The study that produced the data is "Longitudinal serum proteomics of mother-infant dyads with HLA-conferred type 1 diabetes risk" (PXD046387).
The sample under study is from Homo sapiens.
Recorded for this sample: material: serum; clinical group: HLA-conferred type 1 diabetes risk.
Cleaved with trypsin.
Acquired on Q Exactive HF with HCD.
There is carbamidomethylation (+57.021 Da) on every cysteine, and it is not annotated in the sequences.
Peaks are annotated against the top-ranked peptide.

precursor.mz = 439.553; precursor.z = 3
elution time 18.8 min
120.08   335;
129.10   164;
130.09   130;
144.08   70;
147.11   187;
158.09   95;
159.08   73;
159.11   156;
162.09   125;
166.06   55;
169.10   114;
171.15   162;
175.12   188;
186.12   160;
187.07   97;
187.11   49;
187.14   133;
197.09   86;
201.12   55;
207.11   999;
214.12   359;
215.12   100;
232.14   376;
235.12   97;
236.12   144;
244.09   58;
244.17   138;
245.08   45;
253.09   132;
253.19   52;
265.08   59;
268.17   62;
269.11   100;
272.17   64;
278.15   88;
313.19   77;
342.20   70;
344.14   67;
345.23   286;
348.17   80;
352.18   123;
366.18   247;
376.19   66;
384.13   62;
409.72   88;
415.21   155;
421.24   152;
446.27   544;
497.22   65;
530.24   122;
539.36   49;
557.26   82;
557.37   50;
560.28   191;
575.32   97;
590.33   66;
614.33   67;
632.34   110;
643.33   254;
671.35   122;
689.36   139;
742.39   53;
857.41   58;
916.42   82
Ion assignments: 175.12 [y1], 232.14 [y2], 345.23 [y3], 446.27 [y4], 575.32 [y5], 632.34 [y6], 689.36 [y7], 214.12 [b2], 313.19 [b3], 557.26 [b5], 158.09 [y1-NH3], 215.12 [y2-NH3], 614.33 [y6-H2O], 671.35 [y7-H2O], 742.39 [y8-H2O], 857.41 [y9-H2O], 197.09 [b2-NH3], 186.12 [a2], 244.09 [internal-DAG], 344.14 [internal-VED]
Peptide: VNVEDAGGETLGR
Match confidence: 99%
Alternatives: none close
Chemical formula: C53H89N17O22
Theoretical neutral mass: 1315.6368 Da
Backbone bonds with an ion: 10 of 12